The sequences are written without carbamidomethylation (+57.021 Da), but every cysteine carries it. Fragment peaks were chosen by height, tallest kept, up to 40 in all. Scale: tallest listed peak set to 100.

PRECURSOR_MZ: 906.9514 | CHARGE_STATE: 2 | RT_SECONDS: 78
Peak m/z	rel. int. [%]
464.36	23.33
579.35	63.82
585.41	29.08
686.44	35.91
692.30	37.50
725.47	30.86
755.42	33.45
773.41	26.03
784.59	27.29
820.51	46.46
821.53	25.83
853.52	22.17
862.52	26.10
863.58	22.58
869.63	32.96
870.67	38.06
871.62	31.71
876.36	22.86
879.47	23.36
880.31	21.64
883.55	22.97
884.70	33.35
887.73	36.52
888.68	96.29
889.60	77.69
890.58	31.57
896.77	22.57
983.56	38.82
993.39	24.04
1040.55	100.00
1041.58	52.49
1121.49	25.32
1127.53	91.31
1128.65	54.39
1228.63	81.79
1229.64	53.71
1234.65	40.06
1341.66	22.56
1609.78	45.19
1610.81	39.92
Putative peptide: NIDELTSGYQIDFIGK
How sure: 0.99
PTMs: none; Precursor error: -3.3 ppm; Intensity explained: 63%; Bond coverage: 10 of 15; Precursor neutral mass: 1811.888 Da; Residues the ladder does not order: N1-E4, F13-I14, G15-K16
Peak identities:
- y4, 464.36
- y5, 579.35
- b5, 585.41
- b6, 686.44
- y6, 692.30
- b7-H2O, 755.42
- b7, 773.41
- y14-H2O^2+, 784.59
- y7, 820.51
- y7 isotope, 821.53
- y8, 983.56
- b9, 993.39
- y9, 1040.55
- y9 isotope, 1041.58
- b10, 1121.49
- y10, 1127.53
- y10 isotope, 1128.65
- y11, 1228.63
- y11 isotope, 1229.64
- b11, 1234.65
- y12, 1341.66
- b14, 1609.78
- b14 isotope, 1610.81

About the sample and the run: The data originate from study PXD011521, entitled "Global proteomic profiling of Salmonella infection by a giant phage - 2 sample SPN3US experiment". Peptides were produced with trypsin as the protease. The experiment used LTQ Orbitrap Velos as its mass spectrometer. Fragment masses are of low resolution, good to about 0.5 m/z.